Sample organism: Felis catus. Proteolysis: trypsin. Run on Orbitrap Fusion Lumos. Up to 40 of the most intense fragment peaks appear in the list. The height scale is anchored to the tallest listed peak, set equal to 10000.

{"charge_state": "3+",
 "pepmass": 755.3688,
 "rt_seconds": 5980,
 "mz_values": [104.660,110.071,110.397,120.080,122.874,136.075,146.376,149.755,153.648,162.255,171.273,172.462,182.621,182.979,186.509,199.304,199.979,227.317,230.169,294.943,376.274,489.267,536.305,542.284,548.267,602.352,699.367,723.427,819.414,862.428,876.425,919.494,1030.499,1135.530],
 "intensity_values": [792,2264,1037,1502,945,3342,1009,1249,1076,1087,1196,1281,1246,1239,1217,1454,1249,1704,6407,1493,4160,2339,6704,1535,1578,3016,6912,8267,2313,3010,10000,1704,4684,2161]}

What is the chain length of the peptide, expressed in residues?
Length: 16 residues.

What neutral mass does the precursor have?
A neutral mass of 2263.085 Da follows from (m/z − 1.00728) × 3.

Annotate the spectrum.
Y immonium (136.075), intact tag (230.169), y1 (376.274), b2 (489.267), y2 (536.305), b3 (602.352), y3 (699.367), y4 (862.428), b6 (876.425), b8 (1030.499), y7 (1135.530)

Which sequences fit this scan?
#1 (tmt)-C(cam)VIC(cam)GGPGVSDAYYC(cam)K(tmt)	0.99